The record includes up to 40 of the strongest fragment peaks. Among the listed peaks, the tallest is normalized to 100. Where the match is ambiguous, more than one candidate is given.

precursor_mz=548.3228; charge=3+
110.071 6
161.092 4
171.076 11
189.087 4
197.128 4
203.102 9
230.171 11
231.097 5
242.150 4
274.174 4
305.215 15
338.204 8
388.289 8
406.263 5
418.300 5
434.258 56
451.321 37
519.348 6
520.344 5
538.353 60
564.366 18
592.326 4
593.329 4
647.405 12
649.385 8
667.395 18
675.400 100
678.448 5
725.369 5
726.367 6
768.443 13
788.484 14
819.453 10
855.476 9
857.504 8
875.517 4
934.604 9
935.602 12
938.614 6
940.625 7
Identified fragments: y1 +K(tmtpro) (451.321), y2 +S (538.353), y3 +E (667.395), y4 +T (768.443), y5 +S (855.476), b1 +(tmtpro)-E (434.258), b3 +LQ (675.400), b4 +L (788.484), b5 +S (875.517), y2-H2O (520.344), y3-H2O (649.385), b5-H2O (857.504), a1 (406.263), a2 (519.348), a3 (647.405), internal-ST-CO (161.092), internal-ST-H2O (171.076), internal-ST (189.087), internal-TE-CO (203.102), internal-TE (231.097), internal-LQ (242.150), whole tag (305.215)
Proposed sequence: (tmtpro)-ELQLSTESK(tmtpro)
Confidence: 99%
Other contenders: n/a
Modifications: a TMTpro tag on the N-terminus and a TMTpro tag on K9 | Formula: C59[13C]14H125N13[15N]4O24 | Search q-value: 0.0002 | Source protein: Progesterone-induced-blocking factor 1 (PIBF1, Q8WXW3) | Protein positions: 444-452 | Order not fixed by the main ion series: L2-Q3

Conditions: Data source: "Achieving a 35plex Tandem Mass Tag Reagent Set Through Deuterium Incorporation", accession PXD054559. Organism(s): Homo sapiens. Experimental condition: material: cells. The sample was digested using trypsin. The method of fragmentation was HCD.